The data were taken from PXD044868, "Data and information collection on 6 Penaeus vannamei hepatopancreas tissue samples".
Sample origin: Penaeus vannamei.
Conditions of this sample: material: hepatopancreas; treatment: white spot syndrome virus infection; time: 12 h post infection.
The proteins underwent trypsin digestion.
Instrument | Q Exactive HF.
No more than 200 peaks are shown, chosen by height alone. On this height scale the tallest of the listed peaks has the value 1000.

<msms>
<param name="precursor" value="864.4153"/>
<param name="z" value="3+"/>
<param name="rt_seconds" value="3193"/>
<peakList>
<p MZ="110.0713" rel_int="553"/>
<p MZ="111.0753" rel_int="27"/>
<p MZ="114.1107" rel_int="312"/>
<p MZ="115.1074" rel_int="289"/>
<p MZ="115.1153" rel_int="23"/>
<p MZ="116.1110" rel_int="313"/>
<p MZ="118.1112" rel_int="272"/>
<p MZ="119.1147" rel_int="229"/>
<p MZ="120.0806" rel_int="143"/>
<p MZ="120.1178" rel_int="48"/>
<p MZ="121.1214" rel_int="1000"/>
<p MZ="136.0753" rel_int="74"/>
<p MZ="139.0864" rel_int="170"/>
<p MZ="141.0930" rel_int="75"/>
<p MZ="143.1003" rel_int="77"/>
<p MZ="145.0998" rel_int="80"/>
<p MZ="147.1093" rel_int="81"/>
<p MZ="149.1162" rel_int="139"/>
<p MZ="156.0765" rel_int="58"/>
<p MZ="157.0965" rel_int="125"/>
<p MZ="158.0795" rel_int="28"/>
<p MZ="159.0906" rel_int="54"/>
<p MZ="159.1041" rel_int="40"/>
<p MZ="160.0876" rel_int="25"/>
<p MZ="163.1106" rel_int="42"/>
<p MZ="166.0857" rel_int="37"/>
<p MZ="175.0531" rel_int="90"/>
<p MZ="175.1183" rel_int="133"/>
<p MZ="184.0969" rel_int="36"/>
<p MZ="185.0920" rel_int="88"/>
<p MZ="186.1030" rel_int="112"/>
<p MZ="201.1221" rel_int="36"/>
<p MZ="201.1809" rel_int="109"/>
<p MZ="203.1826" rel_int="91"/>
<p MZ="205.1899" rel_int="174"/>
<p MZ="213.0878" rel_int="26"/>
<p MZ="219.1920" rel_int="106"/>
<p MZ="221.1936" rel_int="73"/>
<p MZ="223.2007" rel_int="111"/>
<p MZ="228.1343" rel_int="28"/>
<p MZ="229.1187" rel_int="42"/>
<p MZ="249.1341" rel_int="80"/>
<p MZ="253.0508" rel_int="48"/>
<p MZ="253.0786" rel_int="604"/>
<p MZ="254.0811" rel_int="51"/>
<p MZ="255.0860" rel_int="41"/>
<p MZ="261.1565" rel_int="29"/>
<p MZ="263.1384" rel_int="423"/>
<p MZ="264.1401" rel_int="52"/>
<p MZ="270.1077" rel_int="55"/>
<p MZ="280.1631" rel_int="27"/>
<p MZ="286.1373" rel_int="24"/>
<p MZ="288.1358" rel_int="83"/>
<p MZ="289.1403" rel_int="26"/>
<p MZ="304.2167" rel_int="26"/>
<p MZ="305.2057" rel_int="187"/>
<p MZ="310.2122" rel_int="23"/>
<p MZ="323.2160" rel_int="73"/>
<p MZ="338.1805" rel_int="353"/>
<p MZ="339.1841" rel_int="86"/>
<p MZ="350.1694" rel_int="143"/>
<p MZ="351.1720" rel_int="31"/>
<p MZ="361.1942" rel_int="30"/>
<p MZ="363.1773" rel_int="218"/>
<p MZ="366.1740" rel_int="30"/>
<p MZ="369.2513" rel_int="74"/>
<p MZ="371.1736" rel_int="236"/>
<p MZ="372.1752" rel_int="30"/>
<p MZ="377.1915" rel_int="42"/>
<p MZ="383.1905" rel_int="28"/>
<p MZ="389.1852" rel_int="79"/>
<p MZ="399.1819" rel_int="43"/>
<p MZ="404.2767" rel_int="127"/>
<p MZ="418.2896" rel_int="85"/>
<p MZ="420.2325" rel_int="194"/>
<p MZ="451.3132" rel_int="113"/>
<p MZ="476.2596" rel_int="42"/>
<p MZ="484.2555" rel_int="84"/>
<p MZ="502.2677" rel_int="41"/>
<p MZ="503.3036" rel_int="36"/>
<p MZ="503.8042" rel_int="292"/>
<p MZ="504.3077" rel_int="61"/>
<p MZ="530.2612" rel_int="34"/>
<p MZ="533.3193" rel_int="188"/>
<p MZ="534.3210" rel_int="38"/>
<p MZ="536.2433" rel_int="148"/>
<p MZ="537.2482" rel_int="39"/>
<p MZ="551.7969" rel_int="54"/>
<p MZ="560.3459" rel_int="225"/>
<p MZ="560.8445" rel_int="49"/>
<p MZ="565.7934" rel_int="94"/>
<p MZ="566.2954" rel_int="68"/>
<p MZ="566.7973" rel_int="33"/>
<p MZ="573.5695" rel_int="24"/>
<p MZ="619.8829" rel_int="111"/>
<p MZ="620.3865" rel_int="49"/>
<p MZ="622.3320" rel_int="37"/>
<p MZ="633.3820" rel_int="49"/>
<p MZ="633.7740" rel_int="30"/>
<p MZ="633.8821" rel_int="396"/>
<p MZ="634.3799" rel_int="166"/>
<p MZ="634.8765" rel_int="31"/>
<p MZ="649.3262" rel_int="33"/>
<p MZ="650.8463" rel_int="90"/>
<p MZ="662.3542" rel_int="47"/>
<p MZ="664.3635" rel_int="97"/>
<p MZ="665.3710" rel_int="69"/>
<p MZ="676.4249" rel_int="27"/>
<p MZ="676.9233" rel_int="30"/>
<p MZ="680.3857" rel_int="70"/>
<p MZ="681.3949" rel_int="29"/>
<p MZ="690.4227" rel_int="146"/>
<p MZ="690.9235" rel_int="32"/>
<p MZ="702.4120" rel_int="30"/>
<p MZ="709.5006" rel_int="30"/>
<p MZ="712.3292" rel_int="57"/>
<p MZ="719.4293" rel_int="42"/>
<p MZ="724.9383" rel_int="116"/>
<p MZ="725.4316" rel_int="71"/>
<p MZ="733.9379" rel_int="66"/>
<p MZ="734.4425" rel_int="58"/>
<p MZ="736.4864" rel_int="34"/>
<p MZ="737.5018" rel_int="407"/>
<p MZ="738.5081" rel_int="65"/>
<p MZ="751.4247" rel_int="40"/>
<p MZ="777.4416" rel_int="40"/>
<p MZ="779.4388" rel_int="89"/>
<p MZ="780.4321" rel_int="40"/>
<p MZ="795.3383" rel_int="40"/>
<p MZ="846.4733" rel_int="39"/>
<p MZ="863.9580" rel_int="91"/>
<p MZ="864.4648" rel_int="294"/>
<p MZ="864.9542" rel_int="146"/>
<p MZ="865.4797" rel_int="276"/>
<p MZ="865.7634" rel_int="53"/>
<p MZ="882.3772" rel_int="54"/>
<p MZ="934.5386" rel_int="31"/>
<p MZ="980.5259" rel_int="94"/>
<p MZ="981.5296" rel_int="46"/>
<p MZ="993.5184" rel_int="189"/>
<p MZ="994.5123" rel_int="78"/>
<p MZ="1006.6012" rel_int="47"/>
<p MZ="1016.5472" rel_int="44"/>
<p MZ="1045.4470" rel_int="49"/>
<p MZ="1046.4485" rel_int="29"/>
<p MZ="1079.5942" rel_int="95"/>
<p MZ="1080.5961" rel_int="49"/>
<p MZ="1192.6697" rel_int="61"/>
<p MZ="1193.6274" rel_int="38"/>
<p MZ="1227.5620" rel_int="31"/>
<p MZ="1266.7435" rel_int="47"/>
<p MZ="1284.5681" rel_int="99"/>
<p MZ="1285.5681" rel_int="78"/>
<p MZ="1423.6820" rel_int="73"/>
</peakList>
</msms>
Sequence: (itraq8)-VEMITDHIGM(ox)VYSGMGPDYR, 99%
Formula: C105[13C]7H175N28[15N]O35S3; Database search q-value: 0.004; Taxon: Penaeus vannamei; Order not shown by the fragments: T5-D6, M10-V11, G14-D18
Peak labels: 110.0713 is imm. H, 111.0753 is imm. H isotope, 114.1107 is reporter, 115.1074 is reporter, 115.1153 is reporter, 116.1110 is reporter, 118.1112 is reporter, 119.1147 is reporter, 120.1178 is reporter, 121.1214 is reporter, 136.0753 is imm. Y, 175.1183 is y1, 270.1077 is internal GPD, 338.1805 is y2, 339.1841 is y2 isotope, 350.1694 is internal VYS, 351.1720 is internal VYS isotope, 366.1740 is internal DHI, 404.2767 is b1, 533.3193 is b2, 534.3210 is b2 isotope, 565.7934 is b7^2, 566.2954 is b7^2 isotope, 566.7973 is b7^2 2nd isotope, 622.3320 is b8^2, 650.8463 is b9^2, 664.3635 is b3, 665.3710 is b3 isotope, 777.4416 is b4, 795.3383 is y7, 882.3772 is y8, 993.5184 is b6, 1045.4470 is y9, 1046.4485 is y9 isotope, 1284.5681 is y12-64, 1285.5681 is y12-64 isotope